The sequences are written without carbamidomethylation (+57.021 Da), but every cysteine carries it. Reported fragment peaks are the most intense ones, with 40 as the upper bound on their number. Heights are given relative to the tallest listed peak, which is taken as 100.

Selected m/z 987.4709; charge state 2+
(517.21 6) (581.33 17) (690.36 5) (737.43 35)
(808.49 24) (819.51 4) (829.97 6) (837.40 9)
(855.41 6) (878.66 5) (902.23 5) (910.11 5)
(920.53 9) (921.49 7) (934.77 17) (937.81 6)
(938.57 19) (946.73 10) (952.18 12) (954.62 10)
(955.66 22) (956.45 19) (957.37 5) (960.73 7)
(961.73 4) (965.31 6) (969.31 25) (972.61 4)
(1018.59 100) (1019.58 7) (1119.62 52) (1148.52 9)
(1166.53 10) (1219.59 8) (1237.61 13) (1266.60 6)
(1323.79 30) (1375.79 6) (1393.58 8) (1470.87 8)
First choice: SIDTSM[Oxidation]GFTPLAGVTM[Oxidation]GTR
Assignment confidence: almost certain
Elemental formula: C82H136N22O30S2
Calculated monoisotopic mass: 1972.9234 Da
Mass error: +1.9 ppm
Bond coverage: 8 of 18
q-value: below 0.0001
Taxon: Staphylococcus aureus
Peaks accounted for:
(517.21 6)[unassigned] (581.33 17)[y5] (690.36 5)[b7-H2O] (737.43 35)[y7]
(808.49 24)[y8] (819.51 4)[unassigned] (829.97 6)[y16++] (837.40 9)[b8-H2O]
(855.41 6)[b8] (878.66 5)[unassigned] (902.23 5)[unassigned] (910.11 5)[unassigned]
(920.53 9)[unassigned] (921.49 7)[unassigned] (934.77 17)[unassigned] (937.81 6)[unassigned]
(938.57 19)[b9-H2O] (946.73 10)[unassigned] (952.18 12)[unassigned] (954.62 10)[unassigned]
(955.66 22)[unassigned] (956.45 19)[unassigned] (957.37 5)[unassigned] (960.73 7)[unassigned]
(961.73 4)[unassigned] (965.31 6)[unassigned] (969.31 25)[unassigned] (972.61 4)[unassigned]
(1018.59 100)[y10] (1019.58 7)[y10 M+1] (1119.62 52)[y11] (1148.52 9)[b11-H2O]
(1166.53 10)[b11] (1219.59 8)[b12-H2O] (1237.61 13)[b12] (1266.60 6)[unassigned]
(1323.79 30)[y13] (1375.79 6)[b14-H2O] (1393.58 8)[b14] (1470.87 8)[y14]

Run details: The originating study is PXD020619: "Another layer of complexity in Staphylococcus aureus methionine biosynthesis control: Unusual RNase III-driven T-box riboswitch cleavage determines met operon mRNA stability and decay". Organism: Staphylococcus aureus subsp. aureus str. Newman. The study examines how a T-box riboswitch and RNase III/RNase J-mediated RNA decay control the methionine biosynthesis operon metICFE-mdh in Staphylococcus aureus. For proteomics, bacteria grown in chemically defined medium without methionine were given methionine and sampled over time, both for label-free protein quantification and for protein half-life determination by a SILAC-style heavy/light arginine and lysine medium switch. Conditions of this sample: strain: Newman; material: cells; medium: chemically defined medium without methionine; treatment: methionine addition after methionine deprivation; dose: 10 mM methionine; time: 60 min after methionine addition; method: Orbitrap Elite, label-free. The sample was digested using trypsin. These are CID spectra. The fragment scans are low resolution (about ±0.5 m/z).